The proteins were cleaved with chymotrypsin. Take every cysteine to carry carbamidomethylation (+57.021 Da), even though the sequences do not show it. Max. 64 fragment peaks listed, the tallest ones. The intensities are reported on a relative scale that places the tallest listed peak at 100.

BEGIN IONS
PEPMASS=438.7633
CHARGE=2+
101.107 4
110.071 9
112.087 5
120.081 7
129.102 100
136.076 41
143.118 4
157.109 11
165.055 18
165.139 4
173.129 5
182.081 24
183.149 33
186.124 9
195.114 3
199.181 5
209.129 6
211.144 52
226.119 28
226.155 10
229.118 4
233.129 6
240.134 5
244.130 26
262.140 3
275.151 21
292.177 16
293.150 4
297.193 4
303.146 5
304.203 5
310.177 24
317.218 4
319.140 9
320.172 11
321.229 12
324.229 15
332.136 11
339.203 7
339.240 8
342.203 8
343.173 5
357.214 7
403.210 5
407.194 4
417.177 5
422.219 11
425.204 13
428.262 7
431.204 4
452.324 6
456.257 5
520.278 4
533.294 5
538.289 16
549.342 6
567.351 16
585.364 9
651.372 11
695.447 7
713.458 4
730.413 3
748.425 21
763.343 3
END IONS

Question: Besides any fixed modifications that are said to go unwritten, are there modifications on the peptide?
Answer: No.

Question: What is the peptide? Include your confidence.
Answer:
- KPLLDKY [very strong]

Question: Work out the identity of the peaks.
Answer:
ion	m/z
immonium Y	136.076
y2	310.177
y1	182.081
y6	748.425
b5	567.351
y4	538.289
int. PLL	324.229
y3	425.204
b3-H2O	321.229
y5	651.372
b2	226.155
int. LLD	342.203
b3	339.240
b6	695.447
int. LDK	357.214
b2-NH3	209.129
b4	452.324
b5-H2O	549.342
y4-H2O	520.278
y3-H2O	407.194
y2-NH3	293.150
a1	101.107
y6-H2O	730.413

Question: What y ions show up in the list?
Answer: y1, y2, y3, y4, y5 and y6.

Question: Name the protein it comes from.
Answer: JmjC domain-containing protein (C27F2.9, Q95QU1), residues 140 to 146.

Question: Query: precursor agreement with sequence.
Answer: That is an error of +0.4 ppm, since the calculated m/z is 438.7631.

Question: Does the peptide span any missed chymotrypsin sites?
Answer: 2, located after L3 and L4.